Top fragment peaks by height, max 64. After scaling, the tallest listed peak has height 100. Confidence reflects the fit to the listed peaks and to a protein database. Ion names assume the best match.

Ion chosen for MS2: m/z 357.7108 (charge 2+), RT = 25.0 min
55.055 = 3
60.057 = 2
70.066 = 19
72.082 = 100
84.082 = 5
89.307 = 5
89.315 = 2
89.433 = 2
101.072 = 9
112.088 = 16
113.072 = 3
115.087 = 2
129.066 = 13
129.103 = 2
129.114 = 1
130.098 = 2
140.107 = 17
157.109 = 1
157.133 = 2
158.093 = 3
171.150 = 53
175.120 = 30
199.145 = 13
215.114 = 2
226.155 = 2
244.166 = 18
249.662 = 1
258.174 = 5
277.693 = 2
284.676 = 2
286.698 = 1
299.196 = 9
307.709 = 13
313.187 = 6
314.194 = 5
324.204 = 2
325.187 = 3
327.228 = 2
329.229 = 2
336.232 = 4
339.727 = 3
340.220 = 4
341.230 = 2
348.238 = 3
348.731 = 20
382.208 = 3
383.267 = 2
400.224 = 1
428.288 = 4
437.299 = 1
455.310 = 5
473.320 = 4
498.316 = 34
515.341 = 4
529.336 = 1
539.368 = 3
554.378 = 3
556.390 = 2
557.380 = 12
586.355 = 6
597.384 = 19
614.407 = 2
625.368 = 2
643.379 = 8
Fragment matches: y2 +PK at 244.166, y3 +K[Propionyl] at 428.288, y4 +T at 529.336, y5 +G at 586.355, y6 +G at 643.379, b2 +AG at 129.066, y1-H2O at 129.103, y2-H2O at 226.155, y5-H2O 2+ at 284.676, y6-H2O at 625.368, y6-H2O 2+ at 313.187, a2 at 101.072, a3 at 158.093, imm. P at 70.066, imm. K-NH3 at 84.082
Suggested sequence: AGGTK[Propionyl]PK [75%]
Neutral mass: 713.407 Da

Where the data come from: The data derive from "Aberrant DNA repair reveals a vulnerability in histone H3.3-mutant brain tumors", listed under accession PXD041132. Sample organism: Homo sapiens. Conditions of this sample: strain: U2OS; material: cells (histone gel bands from total extract). Digestion of the proteins employed trypsin. Recorded with HCD fragmentation (instrument: Q Exactive HF).